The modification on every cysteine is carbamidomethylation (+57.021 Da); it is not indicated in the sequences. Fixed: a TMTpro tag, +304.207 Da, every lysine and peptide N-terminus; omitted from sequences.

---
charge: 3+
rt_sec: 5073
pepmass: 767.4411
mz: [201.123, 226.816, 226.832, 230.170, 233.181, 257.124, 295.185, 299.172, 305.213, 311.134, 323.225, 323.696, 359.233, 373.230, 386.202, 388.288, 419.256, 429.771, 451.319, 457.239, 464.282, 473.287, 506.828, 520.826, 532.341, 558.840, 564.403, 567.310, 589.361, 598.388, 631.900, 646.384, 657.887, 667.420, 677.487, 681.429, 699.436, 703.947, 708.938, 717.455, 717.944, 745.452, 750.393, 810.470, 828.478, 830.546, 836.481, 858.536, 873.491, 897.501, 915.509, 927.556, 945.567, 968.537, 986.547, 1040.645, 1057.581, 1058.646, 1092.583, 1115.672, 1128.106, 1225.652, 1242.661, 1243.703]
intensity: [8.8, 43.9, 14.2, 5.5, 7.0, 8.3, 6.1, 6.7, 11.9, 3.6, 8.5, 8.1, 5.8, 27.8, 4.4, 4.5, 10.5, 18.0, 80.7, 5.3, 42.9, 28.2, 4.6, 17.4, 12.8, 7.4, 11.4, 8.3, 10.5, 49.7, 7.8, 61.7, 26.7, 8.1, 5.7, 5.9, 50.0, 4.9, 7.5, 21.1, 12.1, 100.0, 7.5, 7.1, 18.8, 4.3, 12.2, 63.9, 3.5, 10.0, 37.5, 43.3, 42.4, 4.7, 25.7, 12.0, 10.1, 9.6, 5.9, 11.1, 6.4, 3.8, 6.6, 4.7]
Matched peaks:
ion	m/z
y1	451.32
y2	598.39
y3	699.44
y4	828.48
y5	915.51
y6	986.55
y7	1057.58
y9	1242.66
b1	419.26
b2	532.34
b3	589.36
b4	646.38
b5	745.45
b6	858.54
b7	945.57
b8	1058.65
b9	1115.67
y3-H2O	681.43
y4-H2O	810.47
y5-H2O	897.50
y6-H2O	968.54
b7-H2O	927.56
b8-H2O	1040.65
a5	717.46
a6	830.55
int. IS	201.12
int. GQA	257.12
int. IGQ	299.17
int. SIGQ	386.20
intact tag	305.21
Top candidate: NIGGVISIGQAASETFK
Match confidence: 99%
Mods: only the fixed ones; Chemical formula: C90[13C]14H172N22[15N]4O31; Precursor mass error: -0.8 ppm; Intensity explained: 66%; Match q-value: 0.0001; From protein: Hypothetical zinc metalloprotease (Bd3787, Q6MGY2); Observed mass: 2299.301 Da; Order not fixed by the main ion series: none

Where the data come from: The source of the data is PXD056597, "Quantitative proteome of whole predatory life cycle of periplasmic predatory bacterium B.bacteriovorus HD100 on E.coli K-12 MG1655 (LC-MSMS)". The sample derives from Bdellovibrio bacteriovorus HD100. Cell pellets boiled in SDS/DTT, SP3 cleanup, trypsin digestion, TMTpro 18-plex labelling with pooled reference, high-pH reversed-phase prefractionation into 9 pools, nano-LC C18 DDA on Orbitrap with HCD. Recorded for this sample: strain: HD100 and K-12 MG1655; material: cell pellet; genotype: wild type; medium: Ca/HEPES buffer. Proteins were proteolysed with trypsin. MS instrument: Orbitrap Fusion Lumos.